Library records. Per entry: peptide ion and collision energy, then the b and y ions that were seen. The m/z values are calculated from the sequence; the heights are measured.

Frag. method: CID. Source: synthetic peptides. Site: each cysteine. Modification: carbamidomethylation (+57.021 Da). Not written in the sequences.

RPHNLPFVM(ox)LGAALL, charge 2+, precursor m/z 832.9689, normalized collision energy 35
1533.84=1 [b14]
1508.83=1 [y14]
1420.75=1 [b13]
1411.78=16 [y13]
1349.71=2 [b12]
1278.68=1 [b11]
1274.72=1 [y12]
1221.66=3 [b10]
1160.67=1 [y11]
1108.57=3 [b9]
1047.59=6 [y10]
961.54=5 [b8]
950.54=1 [y9]
862.47=2 [b7]
803.47=3 [y8]
767.42=92 [b14^2]
715.40=1 [b6]
710.88=100 [b13^2]
706.39=1 [y13^2]
704.40=7 [y7]
675.36=36 [b12^2]
639.84=6 [b11^2]
618.35=9 [b5]
611.33=2 [b10^2]
557.37=1 [y6]
554.79=4 [b9^2]
505.26=1 [b4]
481.27=1 [b8^2]
444.28=1 [y5]
391.22=1 [b3]
387.26=1 [y4]
316.22=1 [y3]
254.16=7 [b2]
245.19=1 [y2]

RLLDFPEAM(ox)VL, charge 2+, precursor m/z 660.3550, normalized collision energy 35
1188.61=1 [b10]
1089.54=15 [b9]
1050.52=1 [y9]
942.50=5 [b8]
937.43=2 [y8]
871.47=5 [b7]
822.41=5 [y7]
742.42=1 [b6]
675.34=14 [y6]
645.37=18 [b5]
594.81=100 [b10^2]
578.29=1 [y5]
545.27=41 [b9^2]
498.30=8 [b4]
471.76=1 [b8^2]
449.24=2 [y4]
436.24=1 [b7^2]
383.28=2 [b3]
378.21=3 [y3]
371.72=1 [b6^2]
323.19=1 [b5^2]
270.19=1 [b2]
231.17=3 [y2]

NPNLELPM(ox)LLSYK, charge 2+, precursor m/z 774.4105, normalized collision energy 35
1433.77=1 [y12]
1401.71=2 [b12]
1336.72=6 [y11]
1238.64=4 [b11]
1222.68=40 [y10]
1151.61=17 [b10]
1109.59=85 [y9]
1038.53=5 [b9]
980.55=53 [y8]
925.44=3 [b8]
867.46=100 [y7]
778.41=1 [b7]
770.41=1 [y6]
717.39=44 [y12^2]
681.36=37 [b6]
668.86=9 [y11^2]
623.38=4 [y5]
611.84=3 [y10^2]
568.27=15 [b5]
510.29=8 [y4]
490.78=2 [y8^2]
439.23=19 [b4]
434.24=2 [y7^2]
397.21=21 [y3]
326.15=5 [b3]
310.18=4 [y2]

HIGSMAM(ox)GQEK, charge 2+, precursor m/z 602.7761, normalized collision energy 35
1067.49=13 [y10]
1058.44=8 [b10]
954.40=100 [y9]
929.40=5 [b9]
897.38=5 [y8]
810.35=2 [y7]
801.34=2 [b8]
744.32=7 [b7]
679.31=1 [y6]
608.27=1 [y5]
597.28=1 [b6]
534.25=14 [y10^2]
529.72=4 [b10^2]
526.24=1 [b5]
477.70=1 [y9^2]
465.20=1 [b9^2]
461.24=7 [y4]
449.19=2 [y8^2]
404.21=1 [y3]
401.17=3 [b8^2]
395.20=1 [b4]
372.66=1 [b7^2]
340.16=1 [y6^2]
308.17=1 [b3]
304.64=1 [y5^2]
276.16=2 [y2]
251.15=31 [b2]

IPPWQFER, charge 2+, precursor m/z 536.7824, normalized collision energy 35
959.47=1 [y7]
898.45=2 [b7]
862.42=43 [y6]
769.40=1 [b6]
765.37=2 [y5]
622.33=1 [b5]
579.29=2 [y4]
494.28=2 [b4]
480.24=100 [y7^2]
451.23=3 [y3]
431.71=18 [y6^2]
383.19=1 [y5^2]
308.20=1 [b3]
304.16=1 [y2]
290.15=1 [y4^2]
211.14=6 [b2]
175.12=2 [y1]

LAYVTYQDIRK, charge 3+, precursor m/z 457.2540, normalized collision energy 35
954.46=1 [b8]
923.49=1 [y7]
839.43=1 [b7]
822.45=1 [y6]
711.37=1 [b6]
659.38=1 [y5]
628.84=14 [y10^2]
612.32=1 [b10^2]
593.32=100 [y9^2]
548.31=1 [b5]
531.32=1 [y4]
511.79=7 [y8^2]
462.25=1 [y7^2]
447.26=1 [b4]
416.30=1 [y3]
411.73=1 [y6^2]
348.19=1 [b3]
330.20=1 [y5^2]
303.21=1 [y2]
266.17=1 [y4^2]
208.65=1 [y3^2]
185.13=7 [b2]
147.11=1 [y1]

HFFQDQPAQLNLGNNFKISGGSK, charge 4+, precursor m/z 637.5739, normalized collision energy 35
1335.70=1 [y13]
1212.58=1 [b10]
1157.57=1 [b21^2]
1108.57=1 [y11]
1100.55=2 [b19^2]
1099.50=3 [b9]
1058.54=1 [y20^2]
971.44=8 [b8]
937.51=1 [y9]
937.00=1 [y18^2]
936.44=1 [b16^2]
900.40=3 [b7]
872.97=78 [y17^2]
862.91=7 [b15^2]
824.44=15 [y16^2]
823.47=2 [y8]
804.08=34 [y22^3]
803.35=67 [b6]
801.06=2 [b22^3]
788.93=100 [y15^2]
772.05=6 [b21^3]
748.87=6 [b13^2]
724.90=59 [y14^2]
720.36=31 [b12^2]
705.03=4 [b18^3]
676.40=8 [y7]
675.29=9 [b5]
668.35=62 [y13^2]
667.33=1 [b17^3]
663.81=7 [b11^2]
611.33=36 [y12^2]
606.79=26 [b10^2]
582.32=87 [y17^3]
560.26=21 [b4]
554.79=49 [y11^2]
548.30=17 [y6]
526.29=12 [y15^3]
526.28=12 [y10^2]
486.22=36 [b8^2]
483.60=7 [y14^3]
469.26=3 [y9^2]
450.70=45 [b7^2]
435.22=8 [y5]
432.20=6 [b3]
412.24=2 [y8^2]
407.89=2 [y12^3]
402.18=20 [b6^2]
370.20=1 [y11^3]
351.19=1 [y10^3]
348.19=2 [y4]
338.15=8 [b5^2]
313.17=1 [y9^3]
285.13=3 [b2]
280.63=2 [b4^2]
275.16=1 [y8^3]
234.14=1 [y2]
226.14=2 [y7^3]
218.11=1 [y5^2]

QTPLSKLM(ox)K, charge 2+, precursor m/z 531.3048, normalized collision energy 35
933.54=4 [y8]
915.50=9 [b8]
832.50=100 [y7]
768.46=4 [b7]
735.44=8 [y6]
655.38=2 [b6]
622.36=10 [y5]
535.33=1 [y4]
467.28=14 [y8^2]
458.25=10 [b8^2]
440.25=3 [b4]
416.75=36 [y7^2]
407.23=7 [y3]
384.73=2 [b7^2]
328.19=1 [b6^2]
327.17=2 [b3]
311.68=1 [y5^2]
294.15=13 [y2]
230.11=19 [b2]

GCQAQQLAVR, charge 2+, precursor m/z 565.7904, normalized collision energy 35
956.46=100 [b9]
913.52=45 [y8]
857.39=52 [b8]
786.36=65 [b7]
785.46=54 [y7]
714.43=50 [y6]
673.27=20 [b6]
586.37=43 [y5]
545.21=24 [b5]
537.28=9 [y9^2]
458.31=44 [y4]
457.26=36 [y8^2]
417.16=32 [b4]
346.12=26 [b3]
345.22=92 [y3]
274.19=51 [y2]
218.06=14 [b2]
175.12=37 [y1]

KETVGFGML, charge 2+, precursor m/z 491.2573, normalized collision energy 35
853.41=2 [y8]
850.41=100 [b8]
724.37=5 [y7]
719.37=16 [b7]
662.35=36 [b6]
623.32=13 [y6]
524.25=17 [y5]
515.28=4 [b5]
467.23=11 [y4]
458.26=26 [b4]
425.71=56 [b8^2]
360.19=11 [b7^2]
359.19=8 [b3]
331.68=1 [b6^2]
320.16=12 [y3]
263.14=4 [y2]
258.14=3 [b2]

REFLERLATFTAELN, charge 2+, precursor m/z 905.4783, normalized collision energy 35
1653.85=2 [y14]
1564.81=1 [b13]
1524.81=4 [y13]
1435.77=1 [b12]
1377.74=1 [y12]
1364.73=1 [b11]
1264.65=1 [y11]
1263.68=1 [b10]
1135.61=12 [y10]
1116.62=1 [b9]
1015.57=2 [b8]
979.51=1 [y9]
944.53=1 [b7]
866.43=6 [y8]
839.45=34 [b14^2]
831.45=7 [b6]
827.43=1 [y14^2]
795.39=1 [y7]
782.91=100 [b13^2]
718.39=10 [b12^2]
694.34=1 [y6]
689.37=1 [y12^2]
682.87=6 [b11^2]
675.35=20 [b5]
632.83=4 [y11^2]
632.35=4 [b10^2]
568.31=1 [y10^2]
558.81=1 [b9^2]
547.27=1 [y5]
546.30=3 [b4]
508.29=1 [b8^2]
446.22=1 [y4]
433.22=1 [b3]
375.19=1 [y3]
286.15=2 [b2]

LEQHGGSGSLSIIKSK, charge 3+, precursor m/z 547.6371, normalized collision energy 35
1279.66=2 [b13]
1166.58=2 [b12]
1133.65=2 [y12]
1076.63=1 [y11]
1053.50=6 [b11]
1019.61=1 [y10]
966.46=11 [b10]
932.58=2 [y9]
875.56=2 [y8]
853.38=29 [b9]
788.52=10 [y7]
766.35=6 [b8]
764.41=20 [y15^2]
747.90=17 [b15^2]
709.33=4 [b7]
704.38=4 [b14^2]
699.89=58 [y14^2]
675.44=100 [y6]
640.34=6 [b13^2]
635.86=62 [y13^2]
622.29=4 [b6]
588.41=40 [y5]
583.79=5 [b12^2]
567.33=32 [y12^2]
565.27=5 [b5]
538.82=14 [y11^2]
527.25=21 [b11^2]
510.31=15 [y10^2]
508.25=9 [b4]
483.74=6 [b10^2]
475.32=84 [y4]
466.79=15 [y9^2]
438.28=5 [y8^2]
427.19=7 [b9^2]
394.77=15 [y7^2]
383.68=2 [b8^2]
371.19=5 [b3]
362.24=15 [y3]
355.17=2 [b7^2]
338.22=22 [y6^2]
311.65=1 [b6^2]
294.71=4 [y5^2]
283.14=1 [b5^2]
243.13=14 [b2]
238.17=1 [y4^2]
234.14=9 [y2]